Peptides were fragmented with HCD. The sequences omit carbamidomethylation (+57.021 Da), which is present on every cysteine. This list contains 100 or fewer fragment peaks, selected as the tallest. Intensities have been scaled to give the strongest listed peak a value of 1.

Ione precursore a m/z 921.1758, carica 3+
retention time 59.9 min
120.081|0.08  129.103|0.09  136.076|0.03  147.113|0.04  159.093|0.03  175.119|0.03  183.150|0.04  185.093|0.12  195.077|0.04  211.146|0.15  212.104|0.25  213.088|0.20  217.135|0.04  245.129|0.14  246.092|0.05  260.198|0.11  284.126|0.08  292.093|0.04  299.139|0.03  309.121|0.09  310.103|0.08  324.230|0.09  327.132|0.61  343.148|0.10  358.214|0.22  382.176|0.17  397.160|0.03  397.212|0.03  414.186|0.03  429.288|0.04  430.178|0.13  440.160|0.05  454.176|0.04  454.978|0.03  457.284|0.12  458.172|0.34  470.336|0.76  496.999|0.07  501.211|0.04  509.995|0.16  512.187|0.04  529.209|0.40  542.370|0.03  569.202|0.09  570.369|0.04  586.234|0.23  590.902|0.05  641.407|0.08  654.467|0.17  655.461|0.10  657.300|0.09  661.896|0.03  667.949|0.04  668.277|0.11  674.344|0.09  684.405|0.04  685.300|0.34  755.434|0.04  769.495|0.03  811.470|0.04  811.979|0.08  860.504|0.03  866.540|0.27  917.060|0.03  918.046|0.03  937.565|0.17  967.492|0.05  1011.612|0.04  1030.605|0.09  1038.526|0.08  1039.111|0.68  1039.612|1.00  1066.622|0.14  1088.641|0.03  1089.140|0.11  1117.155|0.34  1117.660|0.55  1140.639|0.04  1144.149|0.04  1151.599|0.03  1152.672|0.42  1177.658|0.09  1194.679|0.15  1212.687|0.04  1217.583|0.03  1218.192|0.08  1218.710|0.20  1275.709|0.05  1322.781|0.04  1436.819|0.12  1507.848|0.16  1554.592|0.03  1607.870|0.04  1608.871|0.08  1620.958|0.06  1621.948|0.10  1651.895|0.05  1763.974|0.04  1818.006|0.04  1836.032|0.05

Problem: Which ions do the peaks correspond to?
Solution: imm(F) (120.081) | y1-H2O (129.103) | y1 (147.113) | internal LP-CO (183.150) | a2 (185.093) | b2-H2O (195.077) | internal LP (211.146) | internal PN (212.104) | b2 (213.088) | internal PF-CO (217.135) | internal PF (245.129) | internal NM (246.092) | y2 (260.198) | internal APD (284.126) | a3 (299.139) | b3-H2O (309.121) | b3-NH3 (310.103) | internal LPL (324.230) | b3 (327.132) | internal PNM (343.148) | internal PFL (358.214) | internal PDAL (397.212) | internal PNMA (414.186) | a4 (430.178) | b4-H2O (440.160) | internal VPFL (457.284) | b4 (458.172) | y4 (470.336) | b5-NH3 (512.187) | b5 (529.209) | b6-NH3 (569.202) | internal PFLVL (570.369) | b6 (586.234) | internal PFLVLA (641.407) | y6 (654.467) | y12 2+ (661.896) | b7-NH3 (668.277) | b7 (685.300) | y7 (769.495) | y16 2+ (860.504) | y8 (866.540) | y17 2+ (917.060) | y9 (937.565) | y19-NH3 2+ (1030.605) | y19 2+ (1039.111) | y19 2+ iso1 (1039.612) | y10 (1066.622) | y20 2+ (1088.641) | y21 2+ (1117.155) | y21 2+ iso1 (1117.660) | y22-NH3 2+ (1144.149) | y22 2+ (1152.672) | y11-NH3 (1177.658) | y11 (1194.679) | y23 2+ (1218.192) | y12 (1322.781) | y13 (1436.819) | y14 (1507.848) | y15 (1620.958) | y15 iso1 (1621.948)

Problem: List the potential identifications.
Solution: DPNMAGVPFLVLANKQEAPDALPLLK [0.99]

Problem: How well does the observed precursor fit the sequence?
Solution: theoretical_mz=921.1701; error=+6.2 ppm.

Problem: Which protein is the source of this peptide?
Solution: ADP-ribosylation factor-like protein 11 (ARL11, Q969Q4), residues 109 to 134.

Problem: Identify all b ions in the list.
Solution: b2, b3, b4, b5, b6 and b7.